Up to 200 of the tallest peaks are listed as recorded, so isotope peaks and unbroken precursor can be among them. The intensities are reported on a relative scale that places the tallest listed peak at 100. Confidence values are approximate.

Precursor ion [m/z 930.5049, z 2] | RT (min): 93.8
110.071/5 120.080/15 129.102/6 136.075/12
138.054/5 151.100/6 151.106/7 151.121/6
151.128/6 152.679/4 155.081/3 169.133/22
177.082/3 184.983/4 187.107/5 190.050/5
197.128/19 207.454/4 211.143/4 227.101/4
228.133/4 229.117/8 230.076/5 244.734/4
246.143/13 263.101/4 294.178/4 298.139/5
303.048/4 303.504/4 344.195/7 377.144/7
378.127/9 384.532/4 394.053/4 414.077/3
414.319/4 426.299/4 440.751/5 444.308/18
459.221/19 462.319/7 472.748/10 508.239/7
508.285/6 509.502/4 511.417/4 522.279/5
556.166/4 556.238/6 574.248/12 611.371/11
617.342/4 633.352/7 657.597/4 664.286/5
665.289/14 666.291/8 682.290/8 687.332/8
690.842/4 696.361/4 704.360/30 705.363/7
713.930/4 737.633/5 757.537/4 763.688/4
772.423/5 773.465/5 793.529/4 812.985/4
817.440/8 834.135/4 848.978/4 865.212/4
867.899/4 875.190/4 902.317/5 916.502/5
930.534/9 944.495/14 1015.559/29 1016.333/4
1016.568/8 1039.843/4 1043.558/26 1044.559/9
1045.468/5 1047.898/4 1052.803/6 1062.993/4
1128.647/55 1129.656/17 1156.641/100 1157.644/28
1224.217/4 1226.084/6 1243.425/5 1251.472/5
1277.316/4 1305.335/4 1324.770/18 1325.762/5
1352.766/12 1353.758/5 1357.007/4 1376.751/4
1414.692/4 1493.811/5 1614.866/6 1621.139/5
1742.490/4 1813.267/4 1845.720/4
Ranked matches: {"YPRISVNNVLPVFDNL": "probable, 90%"}
Error: +0.6 ppm; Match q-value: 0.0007; From protein: Cathepsin D (CTSD, P07339); Location: 203-218; Order not shown by the fragments: P2-S5, V6-N8, P11-V12, F13-D14, N15-L16
Peak labels:
y2+ +NL 246.143
y4+ +FD 508.239
y6+ +PV 704.360
y7+ +L 817.440
y8+ +V 916.502
y15++ 848.978
b5+ 617.342
b8+ +VNN 944.495
b8++ 472.748
b9+ +V 1043.558
b9++ 522.279
b10+ +L 1156.641
b12+ +PV 1352.766
b14+ +FD 1614.866
y2-H2O+ 228.133
y2-NH3+ 229.117
y6-NH3+ 687.332
a9+ 1015.559
a10+ 1128.647
a12+ 1324.770
int. PVF 344.195
int. FDN 377.144
int. PVFD 459.221
imm(F) 120.080
imm(Y) 136.075
y6+ 13C 705.363
a9+ 13C 1016.568
b9+ 13C 1044.559
a10+ 13C 1129.656
b10+ 13C 1157.644
b12+ 13C 1353.758

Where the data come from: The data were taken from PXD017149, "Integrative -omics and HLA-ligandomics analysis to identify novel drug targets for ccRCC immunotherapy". Material from Homo sapiens was analysed. Conditions of this sample: material: tumor tissue; clinical group: clear cell renal cell carcinoma; extract: HLA class II peptides (Tü39 and L243 immunoprecipitation). No protease step here; the peptides were measured undigested. Mass spectrometer: LTQ Orbitrap. Fragmentation method: HCD.